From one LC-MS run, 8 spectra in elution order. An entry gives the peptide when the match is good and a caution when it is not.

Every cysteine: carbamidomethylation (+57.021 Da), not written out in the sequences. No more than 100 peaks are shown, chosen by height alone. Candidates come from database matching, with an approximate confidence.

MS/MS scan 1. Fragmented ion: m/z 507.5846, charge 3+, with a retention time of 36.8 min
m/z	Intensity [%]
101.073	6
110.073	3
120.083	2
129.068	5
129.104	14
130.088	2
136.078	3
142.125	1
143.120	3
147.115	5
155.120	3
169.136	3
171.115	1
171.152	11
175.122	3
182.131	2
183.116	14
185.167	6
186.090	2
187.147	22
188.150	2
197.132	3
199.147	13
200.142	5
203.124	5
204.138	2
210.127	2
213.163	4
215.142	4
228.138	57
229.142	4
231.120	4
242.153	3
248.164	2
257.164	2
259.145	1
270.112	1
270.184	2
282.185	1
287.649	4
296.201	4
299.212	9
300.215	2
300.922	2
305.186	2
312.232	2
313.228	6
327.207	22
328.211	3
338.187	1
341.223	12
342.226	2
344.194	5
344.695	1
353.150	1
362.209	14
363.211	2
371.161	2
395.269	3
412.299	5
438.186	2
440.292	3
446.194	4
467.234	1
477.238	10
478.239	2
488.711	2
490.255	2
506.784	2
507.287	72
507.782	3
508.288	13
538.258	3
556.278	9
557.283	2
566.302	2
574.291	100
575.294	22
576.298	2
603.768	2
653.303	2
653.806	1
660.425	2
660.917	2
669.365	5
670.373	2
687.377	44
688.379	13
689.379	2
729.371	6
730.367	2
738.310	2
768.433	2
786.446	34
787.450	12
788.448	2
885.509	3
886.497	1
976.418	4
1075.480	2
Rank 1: TIVMVTHDEDMTK with an M+1 precursor, 90%
Molecular formula: C63H106N16O23S2; Calculated mass: 1518.7058 Da; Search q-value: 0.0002; Measured neutral mass: 1519.732 Da (M+1 peak); Order not shown by the fragments: T1-I2, D8-M11
Fragment annotation: 147.12 y1, 248.16 y2, 738.31 y6, 438.19 y7(2+), 976.42 y8, 488.71 y8(2+), 1075.48 y9, 603.77 y10(2+), 653.30 y11(2+), 215.14 b2, 129.10 y1-H2O, 130.09 y1-NH3, 197.13 b2-H2O, 296.20 b3-H2O, 187.15 a2, 110.07 Imm-H, 188.15 a2 isotope, 653.81 y11(2+) isotope

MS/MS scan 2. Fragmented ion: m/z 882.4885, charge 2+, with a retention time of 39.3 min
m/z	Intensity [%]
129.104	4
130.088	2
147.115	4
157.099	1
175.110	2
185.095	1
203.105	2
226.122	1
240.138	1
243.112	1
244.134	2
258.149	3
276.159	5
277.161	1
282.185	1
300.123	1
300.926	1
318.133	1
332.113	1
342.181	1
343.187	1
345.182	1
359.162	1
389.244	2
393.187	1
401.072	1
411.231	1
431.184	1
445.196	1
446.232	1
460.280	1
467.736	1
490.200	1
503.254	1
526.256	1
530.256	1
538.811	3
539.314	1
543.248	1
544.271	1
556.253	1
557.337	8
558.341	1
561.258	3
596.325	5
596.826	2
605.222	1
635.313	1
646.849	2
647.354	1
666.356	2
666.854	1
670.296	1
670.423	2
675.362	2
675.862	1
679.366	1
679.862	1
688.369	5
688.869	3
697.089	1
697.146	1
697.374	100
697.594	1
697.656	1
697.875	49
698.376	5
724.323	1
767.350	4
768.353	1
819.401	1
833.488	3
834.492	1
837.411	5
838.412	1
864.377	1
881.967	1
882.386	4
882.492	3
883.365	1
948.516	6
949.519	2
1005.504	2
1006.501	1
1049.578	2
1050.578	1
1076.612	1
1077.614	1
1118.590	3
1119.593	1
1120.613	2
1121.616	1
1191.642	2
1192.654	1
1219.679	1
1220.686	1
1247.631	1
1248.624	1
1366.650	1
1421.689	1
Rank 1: ISEDVVAPYQVEASKK with an M+1 precursor, 65%
Measured neutral mass: 1762.962 Da (M+1 peak)
Fragment annotation: 147.12 y1, 1049.58 y9, 1120.61 y10, 1219.68 y11, 445.20 b4, 544.27 b5, 130.09 y1-NH3, 526.26 b5-H2O, 881.97 prec(2+), 1050.58 y9 isotope, 1121.62 y10 isotope, 1220.69 y11 isotope

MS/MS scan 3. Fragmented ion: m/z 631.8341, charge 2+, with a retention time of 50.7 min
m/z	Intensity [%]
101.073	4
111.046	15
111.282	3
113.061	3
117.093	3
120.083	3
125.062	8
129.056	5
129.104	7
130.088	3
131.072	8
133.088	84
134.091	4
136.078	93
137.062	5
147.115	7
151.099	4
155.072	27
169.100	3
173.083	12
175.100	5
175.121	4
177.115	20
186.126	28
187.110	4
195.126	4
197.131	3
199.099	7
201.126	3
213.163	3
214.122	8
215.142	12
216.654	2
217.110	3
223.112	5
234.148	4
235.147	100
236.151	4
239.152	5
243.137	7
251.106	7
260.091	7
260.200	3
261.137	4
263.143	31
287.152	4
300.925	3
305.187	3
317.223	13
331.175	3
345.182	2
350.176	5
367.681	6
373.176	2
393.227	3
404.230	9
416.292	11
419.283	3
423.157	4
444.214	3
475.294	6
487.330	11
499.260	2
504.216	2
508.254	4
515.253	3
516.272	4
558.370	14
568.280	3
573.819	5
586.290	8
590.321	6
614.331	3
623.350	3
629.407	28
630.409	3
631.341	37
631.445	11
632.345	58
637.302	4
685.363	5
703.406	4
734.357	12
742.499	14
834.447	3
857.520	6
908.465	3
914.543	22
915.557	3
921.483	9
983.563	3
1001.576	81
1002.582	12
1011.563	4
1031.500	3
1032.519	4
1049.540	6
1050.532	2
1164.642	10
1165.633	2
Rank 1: NVQSMIDGLASK, 90%
Molecular formula: C52H91N15O19S; Calculated mass: 1261.6336 Da; Precursor error: +15.8 ppm; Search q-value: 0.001; Organism: Carnobacterium divergens; Measured neutral mass: 1261.654 Da; Order not shown by the fragments: N1-V2, G8-L9
Fragment annotation: 147.12 y1, 234.15 y2, 305.19 y3, 475.29 y5, 590.32 y6, 703.41 y7, 834.45 y8, 921.48 y9, 1049.54 y10, 214.12 b2, 129.10 y1-H2O, 130.09 y1-NH3, 287.15 y6-NH3(2+), 1032.52 y10-NH3, 516.27 y10-H2O(2+), 186.13 a2, 101.07 Imm-Q

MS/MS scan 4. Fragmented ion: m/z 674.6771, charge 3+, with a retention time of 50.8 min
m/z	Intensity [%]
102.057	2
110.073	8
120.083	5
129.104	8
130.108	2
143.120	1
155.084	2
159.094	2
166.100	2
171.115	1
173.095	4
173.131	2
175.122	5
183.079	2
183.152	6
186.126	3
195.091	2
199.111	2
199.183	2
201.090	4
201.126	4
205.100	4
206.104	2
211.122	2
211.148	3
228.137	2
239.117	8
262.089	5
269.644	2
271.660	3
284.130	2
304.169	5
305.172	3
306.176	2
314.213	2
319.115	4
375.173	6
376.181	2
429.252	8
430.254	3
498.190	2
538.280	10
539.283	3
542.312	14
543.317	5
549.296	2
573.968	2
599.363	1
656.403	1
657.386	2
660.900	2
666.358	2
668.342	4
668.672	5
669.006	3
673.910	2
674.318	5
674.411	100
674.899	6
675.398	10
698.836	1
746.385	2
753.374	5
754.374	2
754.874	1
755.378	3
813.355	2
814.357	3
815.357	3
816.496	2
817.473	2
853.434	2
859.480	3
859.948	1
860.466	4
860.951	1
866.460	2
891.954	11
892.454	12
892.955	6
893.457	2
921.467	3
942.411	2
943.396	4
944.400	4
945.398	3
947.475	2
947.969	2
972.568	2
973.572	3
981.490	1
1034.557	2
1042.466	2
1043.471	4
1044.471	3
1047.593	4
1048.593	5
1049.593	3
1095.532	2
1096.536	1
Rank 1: EATPILNWNDLSQPHER with an M+2 precursor, 80%; or EATPILN[Deamidated]WNDLSQPHER with an M+1 precursor, 15%
Measured neutral mass: 2021.009 Da (M+2 peak)
Fragment annotation (top candidate): 175.12 y1, 304.17 y2, 538.28 y4, 269.64 y4(2+), 753.37 y6, 866.46 y7, 981.49 y8, 1095.53 y9, 859.95 y14(2+), 201.09 b2, 183.08 b2-H2O, 284.13 b3-H2O, 102.06 a1, 173.10 a2, 110.07 Imm-H, 159.09 Imm-W, 539.28 y4 isotope, 754.37 y6 isotope, 755.38 y6 2nd isotope, 1096.54 y9 isotope

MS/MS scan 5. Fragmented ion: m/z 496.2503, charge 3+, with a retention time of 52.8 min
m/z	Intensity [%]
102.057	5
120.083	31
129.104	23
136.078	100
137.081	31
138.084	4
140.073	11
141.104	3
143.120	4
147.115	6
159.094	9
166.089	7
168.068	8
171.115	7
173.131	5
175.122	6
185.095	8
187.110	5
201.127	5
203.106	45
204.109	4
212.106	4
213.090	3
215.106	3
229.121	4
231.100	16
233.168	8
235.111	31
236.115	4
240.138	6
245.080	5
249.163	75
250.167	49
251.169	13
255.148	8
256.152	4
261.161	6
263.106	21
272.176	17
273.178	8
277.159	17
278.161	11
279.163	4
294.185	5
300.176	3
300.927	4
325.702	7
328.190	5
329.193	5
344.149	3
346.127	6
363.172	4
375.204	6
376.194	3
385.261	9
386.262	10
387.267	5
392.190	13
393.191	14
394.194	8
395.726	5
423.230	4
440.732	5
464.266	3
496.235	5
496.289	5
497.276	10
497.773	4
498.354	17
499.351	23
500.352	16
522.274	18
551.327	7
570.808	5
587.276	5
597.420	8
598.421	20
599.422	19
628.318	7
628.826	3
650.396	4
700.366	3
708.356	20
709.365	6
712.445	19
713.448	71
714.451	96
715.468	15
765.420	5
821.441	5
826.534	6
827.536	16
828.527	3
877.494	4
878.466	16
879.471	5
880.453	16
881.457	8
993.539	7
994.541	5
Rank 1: TEDFIDDVKEKF with an M+1 precursor, 99%
Molecular formula: C67H100N14O24; Calculated mass: 1484.7035 Da; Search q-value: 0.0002; Organism: Carnobacterium divergens; Measured neutral mass: 1485.729 Da (M+1 peak); Order not shown by the fragments: T1-E2
Fragment annotation: 166.09 y1, 294.19 y2, 423.23 y3, 551.33 y4, 650.40 y5, 325.70 y5(2+), 765.42 y6, 880.45 y7, 440.73 y7(2+), 993.54 y8, 570.81 y9(2+), 628.32 y10(2+), 231.10 b2, 346.13 b3, 277.16 y2-NH3, 213.09 b2-H2O, 203.11 a2, 102.06 Imm-E, 120.08 Imm-F, 204.11 a2 isotope, 881.46 y7 isotope, 994.54 y8 isotope

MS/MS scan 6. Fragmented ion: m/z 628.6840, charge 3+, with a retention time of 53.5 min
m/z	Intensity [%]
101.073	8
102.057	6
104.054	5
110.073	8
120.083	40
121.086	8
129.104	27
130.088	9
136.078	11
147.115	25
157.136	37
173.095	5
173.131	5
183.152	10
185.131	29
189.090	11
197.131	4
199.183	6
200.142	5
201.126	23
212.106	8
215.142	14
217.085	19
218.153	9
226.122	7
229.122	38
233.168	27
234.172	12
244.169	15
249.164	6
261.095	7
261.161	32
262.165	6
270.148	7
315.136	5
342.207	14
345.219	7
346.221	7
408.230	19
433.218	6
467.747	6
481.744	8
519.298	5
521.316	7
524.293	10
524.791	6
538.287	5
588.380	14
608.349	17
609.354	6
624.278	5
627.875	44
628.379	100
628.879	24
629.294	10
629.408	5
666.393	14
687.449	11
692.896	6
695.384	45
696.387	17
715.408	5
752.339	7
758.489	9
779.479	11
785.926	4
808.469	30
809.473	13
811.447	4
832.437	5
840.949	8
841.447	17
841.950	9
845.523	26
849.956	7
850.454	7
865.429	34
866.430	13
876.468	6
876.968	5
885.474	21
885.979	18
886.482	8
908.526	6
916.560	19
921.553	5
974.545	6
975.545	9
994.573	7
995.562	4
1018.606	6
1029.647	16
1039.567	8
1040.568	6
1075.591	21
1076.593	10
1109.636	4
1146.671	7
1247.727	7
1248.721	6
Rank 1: IAQDAHTAGPILSSLFNK with an M+1 precursor, 99%
Molecular formula: C84H135N23O26; Calculated mass: 1881.9949 Da; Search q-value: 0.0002; Organism: Carnobacterium divergens; Measured neutral mass: 1883.030 Da (M+1 peak); Order not shown by the fragments: D4-A5, A8-G9
Fragment annotation: 147.12 y1, 261.16 y2, 408.23 y3, 521.32 y4, 608.35 y5, 695.38 y6, 808.47 y7, 921.55 y8, 1018.61 y9, 1146.67 y11, 1247.73 y12, 692.90 y13(2+), 785.93 y15(2+), 849.96 y16(2+), 885.47 y17(2+), 185.13 b2, 865.43 b9, 433.22 b9(2+), 481.74 b10(2+), 538.29 b11(2+), 129.10 y1-H2O, 130.09 y1-NH3, 840.95 y16-H2O(2+), 841.45 y16-NH3(2+), 876.47 y17-H2O(2+), 157.14 a2, 173.10 internal TA, 173.13 internal LS-CO, 201.13 internal LS, 226.12 internal AGP, 315.14 internal AQD, 101.07 Imm-Q, 110.07 Imm-H, 120.08 Imm-F, 121.09 Imm-F isotope, 262.17 y2 isotope, 609.35 y5 isotope, 696.39 y6 isotope, 809.47 y7 isotope, 841.95 y16-NH3(2+) isotope, 850.45 y16(2+) isotope, 866.43 b9 isotope, 876.97 y17-H2O(2+) isotope, 885.98 y17(2+) isotope, 886.48 y17(2+) 2nd isotope, 1248.72 y12 isotope

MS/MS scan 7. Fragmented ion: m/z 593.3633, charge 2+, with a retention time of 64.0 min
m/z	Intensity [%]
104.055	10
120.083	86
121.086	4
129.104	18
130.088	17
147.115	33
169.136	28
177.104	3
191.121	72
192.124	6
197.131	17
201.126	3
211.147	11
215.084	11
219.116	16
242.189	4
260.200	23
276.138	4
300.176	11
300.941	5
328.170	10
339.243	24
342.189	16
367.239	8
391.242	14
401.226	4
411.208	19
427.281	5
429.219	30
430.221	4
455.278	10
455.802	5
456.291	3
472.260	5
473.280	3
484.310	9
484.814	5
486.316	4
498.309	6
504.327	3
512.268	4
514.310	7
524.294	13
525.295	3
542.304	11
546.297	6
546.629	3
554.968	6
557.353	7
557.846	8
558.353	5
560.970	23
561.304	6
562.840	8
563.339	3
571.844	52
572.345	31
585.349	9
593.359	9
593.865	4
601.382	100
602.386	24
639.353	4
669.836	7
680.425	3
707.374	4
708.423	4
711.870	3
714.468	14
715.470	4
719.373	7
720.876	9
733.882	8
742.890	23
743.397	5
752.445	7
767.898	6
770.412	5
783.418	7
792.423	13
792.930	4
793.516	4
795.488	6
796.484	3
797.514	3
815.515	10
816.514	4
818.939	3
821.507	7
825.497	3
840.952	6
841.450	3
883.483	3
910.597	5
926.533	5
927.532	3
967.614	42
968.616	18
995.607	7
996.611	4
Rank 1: AFGLT[Dehydrated]IPLMLK, 50%
Measured neutral mass: 1184.712 Da
Fragment annotation: 147.12 y1, 260.20 y2, 391.24 y3, 504.33 y4, 601.38 y5, 714.47 y6, 797.51 y7, 910.60 y8, 455.80 y8(2+), 967.61 y9, 484.31 y9(2+), 557.85 y10(2+), 219.12 b2, 276.14 b3, 472.26 b5, 585.35 b6, 795.49 b8, 926.53 b9, 129.10 y1-H2O, 130.09 y1-NH3, 242.19 y2-H2O, 486.32 y4-H2O, 191.12 a2, 557.35 a6, 169.14 internal LT[Dehydrated]-CO, 197.13 internal LT[Dehydrated], 211.15 internal IP, 342.19 internal PLM, 367.24 internal GLT[Dehydrated]I, 401.23 internal FGLT[Dehydrated], 455.28 internal IPLM, 104.06 Imm-M, 120.08 Imm-F, 121.09 Imm-F isotope, 192.12 a2 isotope, 484.81 y9(2+) isotope, 558.35 a6 isotope, 602.39 y5 isotope, 715.47 y6 isotope, 927.53 b9 isotope, 968.62 y9 isotope

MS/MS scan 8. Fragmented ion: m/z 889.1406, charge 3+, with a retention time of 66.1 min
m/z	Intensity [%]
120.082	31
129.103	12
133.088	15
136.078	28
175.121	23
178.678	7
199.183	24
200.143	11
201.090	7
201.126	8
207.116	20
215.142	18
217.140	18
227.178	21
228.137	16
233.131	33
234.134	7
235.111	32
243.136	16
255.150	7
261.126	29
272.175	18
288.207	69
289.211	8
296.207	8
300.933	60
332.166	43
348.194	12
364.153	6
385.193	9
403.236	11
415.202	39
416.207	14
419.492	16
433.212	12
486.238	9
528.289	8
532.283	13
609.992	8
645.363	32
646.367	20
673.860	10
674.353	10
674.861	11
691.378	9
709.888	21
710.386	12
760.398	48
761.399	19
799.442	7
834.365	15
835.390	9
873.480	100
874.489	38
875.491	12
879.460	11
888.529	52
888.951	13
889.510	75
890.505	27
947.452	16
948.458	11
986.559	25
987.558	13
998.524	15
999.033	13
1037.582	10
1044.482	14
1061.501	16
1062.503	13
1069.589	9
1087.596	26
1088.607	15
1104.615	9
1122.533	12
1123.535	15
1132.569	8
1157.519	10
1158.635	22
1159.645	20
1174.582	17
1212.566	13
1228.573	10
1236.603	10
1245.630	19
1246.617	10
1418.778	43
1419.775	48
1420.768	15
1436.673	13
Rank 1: AYLEENNINIAPYATIIDLEDIR with an M+2 precursor, 99%
Molecular formula: C119H187N29O40; Calculated mass: 2662.3490 Da; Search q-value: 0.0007; Organism: Carnobacterium divergens; Measured neutral mass: 2664.400 Da (M+2 peak); Order not shown by the fragments: A1-Y2, E4-N7, P12-Y13
Fragment annotation: 175.12 y1, 288.21 y2, 403.24 y3, 532.28 y4, 645.36 y5, 760.40 y6, 873.48 y7, 986.56 y8, 1087.60 y9, 1158.64 y10, 1418.78 y12, 709.89 y12(2+), 235.11 b2, 348.19 b3, 834.37 b7, 947.45 b8, 1061.50 b9, 1174.58 b10, 1245.63 b11, 1069.59 y9-H2O, 1044.48 b9-NH3, 1228.57 b11-NH3, 207.12 a2, 199.18 internal II-CO, 200.14 internal NI-CO, 215.14 internal TI, 227.18 internal II, 228.14 internal NI, 233.13 internal PY-CO, 243.14 internal LE, 261.13 internal PY, 332.17 internal APY, 433.21 internal PYAT, 136.08 Imm-Y, 234.13 internal PY-CO isotope, 289.21 y2 isotope, 646.37 y5 isotope, 710.39 y12(2+) isotope, 761.40 y6 isotope, 874.49 y7 isotope, 875.49 y7 2nd isotope, 948.46 b8 isotope, 987.56 y8 isotope, 1062.50 b9 isotope, 1088.61 y9 isotope, 1159.65 y10 isotope, 1419.78 y12 isotope, 1420.77 y12 2nd isotope

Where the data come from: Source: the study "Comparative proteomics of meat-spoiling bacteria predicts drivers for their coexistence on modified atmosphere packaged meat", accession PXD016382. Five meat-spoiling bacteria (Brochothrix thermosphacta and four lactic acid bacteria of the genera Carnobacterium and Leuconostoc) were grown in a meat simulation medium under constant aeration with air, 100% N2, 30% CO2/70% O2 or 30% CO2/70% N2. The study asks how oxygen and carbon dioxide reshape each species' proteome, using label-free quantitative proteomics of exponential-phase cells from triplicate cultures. The sample: material: bacterial cells; medium: meat simulation medium; time: exponential growth phase. enzyme=trypsin. Spectra were recorded on Q Exactive HF-X using HCD fragmentation.